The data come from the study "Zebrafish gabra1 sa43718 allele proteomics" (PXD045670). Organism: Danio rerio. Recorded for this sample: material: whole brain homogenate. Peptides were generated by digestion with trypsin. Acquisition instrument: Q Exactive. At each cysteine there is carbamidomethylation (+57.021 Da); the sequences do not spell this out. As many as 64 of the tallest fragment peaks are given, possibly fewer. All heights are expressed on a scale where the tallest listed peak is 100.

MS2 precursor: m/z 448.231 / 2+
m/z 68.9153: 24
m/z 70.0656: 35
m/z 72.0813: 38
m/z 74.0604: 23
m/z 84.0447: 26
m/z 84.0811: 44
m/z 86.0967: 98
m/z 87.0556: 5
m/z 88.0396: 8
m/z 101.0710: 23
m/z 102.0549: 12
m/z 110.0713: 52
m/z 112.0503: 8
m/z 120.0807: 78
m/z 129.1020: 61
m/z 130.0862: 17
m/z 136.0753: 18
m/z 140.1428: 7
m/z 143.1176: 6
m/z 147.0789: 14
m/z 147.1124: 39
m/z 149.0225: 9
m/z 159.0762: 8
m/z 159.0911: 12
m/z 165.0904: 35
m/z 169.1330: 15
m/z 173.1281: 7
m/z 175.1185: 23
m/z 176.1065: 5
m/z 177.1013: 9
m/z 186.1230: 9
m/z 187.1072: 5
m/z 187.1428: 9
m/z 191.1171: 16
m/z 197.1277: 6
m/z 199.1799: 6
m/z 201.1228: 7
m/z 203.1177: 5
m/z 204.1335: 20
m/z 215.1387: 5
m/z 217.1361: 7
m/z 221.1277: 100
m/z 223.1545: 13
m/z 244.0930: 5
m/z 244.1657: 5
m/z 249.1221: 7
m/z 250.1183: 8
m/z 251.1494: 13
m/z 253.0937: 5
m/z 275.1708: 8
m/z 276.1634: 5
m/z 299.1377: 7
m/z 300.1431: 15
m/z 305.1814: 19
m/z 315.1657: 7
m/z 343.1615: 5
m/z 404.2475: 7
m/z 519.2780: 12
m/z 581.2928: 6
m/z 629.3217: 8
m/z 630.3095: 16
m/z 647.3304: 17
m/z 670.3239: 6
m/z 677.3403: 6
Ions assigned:
y1 147.1124
y2 204.1335
y3 305.1814
y4 404.2475
y5 519.2780
y6 647.3304
b2 249.1221
y1-H2O 129.1020
y1-NH3 130.0862
y2-H2O 186.1230
y2-NH3 187.1072
y6-H2O 629.3217
y6-NH3 630.3095
y6-H2O++ 315.1657
a1 74.0604
a2 221.1277
int(QDV) 343.1615
immonium V 72.0813
immonium Q-NH3 84.0447
immonium K-NH3 84.0811
immonium D 88.0396
immonium Q 101.0710
immonium F 120.0807
Leading candidate: TFQDVTGK - 99%
Molecular formula: C39H62N10O14
Calculated monoisotopic mass: 894.4447 Da
Explained intensity: 51%
Backbone bonds with an ion: 6 of 7
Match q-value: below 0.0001
Protein match: Uncharacterized protein LOC619255 precursor (cndp1, A0A8M1P6T9)
Position in protein: 438-445
Species: Danio rerio
Observed mass: 894.447 Da
Order not fixed by the main ion series: T1-F2